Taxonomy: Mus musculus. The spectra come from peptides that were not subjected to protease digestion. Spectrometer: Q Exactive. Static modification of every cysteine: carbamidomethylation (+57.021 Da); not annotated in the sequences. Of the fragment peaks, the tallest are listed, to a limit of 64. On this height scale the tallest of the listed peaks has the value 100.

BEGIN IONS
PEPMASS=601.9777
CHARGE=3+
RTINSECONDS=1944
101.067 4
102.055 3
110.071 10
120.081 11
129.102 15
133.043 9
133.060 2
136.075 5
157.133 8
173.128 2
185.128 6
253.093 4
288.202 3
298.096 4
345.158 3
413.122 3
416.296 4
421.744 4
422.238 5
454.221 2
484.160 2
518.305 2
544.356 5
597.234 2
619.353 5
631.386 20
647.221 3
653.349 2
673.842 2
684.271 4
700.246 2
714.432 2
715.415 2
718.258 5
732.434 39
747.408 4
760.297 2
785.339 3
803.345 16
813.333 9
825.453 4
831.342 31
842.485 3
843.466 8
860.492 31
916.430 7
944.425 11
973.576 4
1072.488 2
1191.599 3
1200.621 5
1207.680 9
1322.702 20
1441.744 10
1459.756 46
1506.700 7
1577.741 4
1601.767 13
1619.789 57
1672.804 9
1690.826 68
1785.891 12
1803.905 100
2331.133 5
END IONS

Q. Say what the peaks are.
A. 288.202 = y2, 416.296 = y3, 544.356 = y4, 631.386 = y5, 732.434 = y6, 860.492 = y7, 973.576 = y8, 1207.680 = y10, 1322.702 = y11, 1459.756 = y12, 1619.789 = y13, 1690.826 = y14, 185.128 = b2, 345.158 = b3, 684.271 = b6, 831.342 = b7, 944.425 = b8, 1072.488 = b9, 1672.804 = b14, 842.485 = y7-H2O, 843.466 = y7-NH3, 421.744 = y7-H2O²⁺, 422.238 = y7-NH3²⁺, 1441.744 = y12-H2O, 1601.767 = y13-H2O, 813.333 = b7-H2O, 157.133 = a2, 803.345 = a7, 916.430 = a8, 1803.905 = parent, 253.093 = internal HD, 298.096 = internal CH, 413.122 = internal CHD, 484.160 = internal ACHD, 110.071 = imm H, 120.081 = imm F, 133.043 = imm C(cam)

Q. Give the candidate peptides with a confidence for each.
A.
  IACHDSFIQTSQKRI (secure)

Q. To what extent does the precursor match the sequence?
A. Referenced to the computed m/z of 601.9772, the error is +0.8 ppm.

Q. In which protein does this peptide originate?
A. Protein S100-A11 (S100a11, P50543), residues 84 to 98.

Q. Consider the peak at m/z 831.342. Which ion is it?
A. Assignment for m/z 831.342: b7, i.e. the first 7 residues (IACHDSF), charge 1+.